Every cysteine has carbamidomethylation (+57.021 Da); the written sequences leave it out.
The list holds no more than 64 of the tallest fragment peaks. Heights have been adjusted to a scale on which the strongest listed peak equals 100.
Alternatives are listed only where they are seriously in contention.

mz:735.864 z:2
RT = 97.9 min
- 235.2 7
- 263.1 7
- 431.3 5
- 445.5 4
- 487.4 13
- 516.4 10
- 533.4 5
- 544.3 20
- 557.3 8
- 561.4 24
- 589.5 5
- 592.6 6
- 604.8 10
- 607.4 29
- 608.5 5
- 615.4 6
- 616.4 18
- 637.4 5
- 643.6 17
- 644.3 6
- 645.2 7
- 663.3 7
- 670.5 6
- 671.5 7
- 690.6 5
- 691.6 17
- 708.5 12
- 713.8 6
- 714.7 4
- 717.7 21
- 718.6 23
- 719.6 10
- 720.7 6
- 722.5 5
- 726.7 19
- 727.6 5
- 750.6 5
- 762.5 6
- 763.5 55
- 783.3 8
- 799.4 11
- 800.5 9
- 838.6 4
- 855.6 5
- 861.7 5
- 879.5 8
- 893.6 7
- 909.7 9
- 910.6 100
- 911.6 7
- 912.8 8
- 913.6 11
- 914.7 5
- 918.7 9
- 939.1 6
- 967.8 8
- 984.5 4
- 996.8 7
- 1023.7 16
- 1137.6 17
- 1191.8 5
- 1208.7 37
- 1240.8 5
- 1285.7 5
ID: YVANLFFENSTR(+10.01)
Chance of being right: 99%
Mods: a heavy SILAC label on R12
Share of listed intensity explained: 48%
Bonds covered: 7 of 11
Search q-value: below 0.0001
Source protein: Aspartate carbamoyltransferase catalytic subunit (pyrB, A6QGA1)
Location: 39-50
Order not shown by the fragments: Y1-V2, N9-R12
Fragment matches: 487.4: y4 | 616.4: y5 | 763.5: y6 | 910.6: y7 | 1023.7: y8 | 1137.6: y9 | 1208.7: y10 | 604.8: y10²⁺ | 561.4: b5 | 708.5: b6 | 855.6: b7 | 984.5: b8 | 1191.8: y10-NH3 | 431.3: b4-NH3 | 544.3: b5-NH3 | 838.6: b7-NH3 | 235.2: a2 | 533.4: a5 | 911.6: y7 isotope

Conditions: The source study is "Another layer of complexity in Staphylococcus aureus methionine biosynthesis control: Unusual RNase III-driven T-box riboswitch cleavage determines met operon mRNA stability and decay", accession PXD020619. This one is from Staphylococcus aureus subsp. aureus str. Newman. Proteolytic enzyme: trypsin. Fragmentation: CID. Fragments were measured at unit resolution, so match them within 0.5 m/z.